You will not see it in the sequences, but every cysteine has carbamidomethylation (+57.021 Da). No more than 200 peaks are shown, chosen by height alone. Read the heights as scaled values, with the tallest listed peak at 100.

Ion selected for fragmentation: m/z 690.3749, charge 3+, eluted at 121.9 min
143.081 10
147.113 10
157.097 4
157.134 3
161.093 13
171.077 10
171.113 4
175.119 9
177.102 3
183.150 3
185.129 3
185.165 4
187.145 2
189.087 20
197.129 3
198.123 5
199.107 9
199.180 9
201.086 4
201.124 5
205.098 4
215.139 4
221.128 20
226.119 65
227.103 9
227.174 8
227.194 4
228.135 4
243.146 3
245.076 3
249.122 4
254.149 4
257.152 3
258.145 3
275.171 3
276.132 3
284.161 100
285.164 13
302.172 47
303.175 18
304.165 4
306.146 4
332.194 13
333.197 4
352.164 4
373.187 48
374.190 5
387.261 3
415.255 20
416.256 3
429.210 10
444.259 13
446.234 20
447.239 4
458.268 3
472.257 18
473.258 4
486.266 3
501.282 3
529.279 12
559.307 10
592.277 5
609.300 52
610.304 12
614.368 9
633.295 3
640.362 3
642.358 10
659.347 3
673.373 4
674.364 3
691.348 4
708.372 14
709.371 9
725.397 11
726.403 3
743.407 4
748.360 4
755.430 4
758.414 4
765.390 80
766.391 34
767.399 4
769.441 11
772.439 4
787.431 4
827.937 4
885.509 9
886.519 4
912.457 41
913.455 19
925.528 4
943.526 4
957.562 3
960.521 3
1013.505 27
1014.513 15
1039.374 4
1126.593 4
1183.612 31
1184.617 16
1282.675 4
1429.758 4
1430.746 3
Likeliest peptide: STILPQFVGLTFGVYNGQK (confidence 99%)
PTMs: none; Chemical formula: C97H149N23O27; Cleavages seen: 16 of 18; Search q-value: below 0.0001; Organism: Paracoccus denitrificans; Measured neutral mass: 2068.103 Da
Annotation:
b3-H2O	284.16
y7	765.39
int PQ	226.12
y5	609.30
int PQF	373.19
b3	302.17
y8	912.46
y7 M+1	766.39
y11	1183.61
y9	1013.51
b2	189.09
y4	446.23
int TF-CO	221.13
b4	415.26
y8 M+1	913.46
int PQFV	472.26
b3 M+1	303.18
y11 M+1	1184.62
y9 M+1	1014.51
y6	708.37
b3-H2O M+1	285.16
y3	332.19
a2	161.09
y5 M+1	610.30
int PQFVG	529.28
y1	147.11
int PQFVGL	642.36
y4-NH3	429.21
b2-H2O	171.08
int IL-CO	199.18
y6 M+1	709.37
int IL	227.17
int PQF M+1	374.19
y5-NH3	592.28
int PQ-CO	198.12
int FG	205.10
int GL	171.11
b7	787.43
int VG	157.10
y10	1126.59
y12	1282.68
int FVG	304.17
int TFG	306.15
y13	1429.76
y3 M+1	333.20
int TI	215.14
b9	943.53
int TF	249.12
y7 M+2	767.40
y4 M+1	447.24
y15++	827.94
int PQFV M+1	473.26
y7-NH3	748.36
int FG-CO	177.10
b6	640.36
a4	387.26
y2-NH3	258.15
int TI-H2O	197.13
y2	275.17
b4 M+1	416.26
int TI-CO	187.15

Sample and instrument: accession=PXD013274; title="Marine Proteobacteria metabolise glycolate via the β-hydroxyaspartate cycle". In terms of species, the sample is from Paracoccus denitrificans PD1222. Mid-exponential cells in minimal medium with succinate or glycolate; SDS lysis with heat and sonication, TCEP reduction, iodoacetamide alkylation, SP3 cleanup, trypsin digestion, C18 desalting; LC-MS/MS on Q Exactive. Experimental condition: strain: PD1222; material: cells; time: mid-exponential phase; extract: SDS lysate, tryptic peptides (SP3). The digestion used trypsin. What were the spectra measured on? Q Exactive.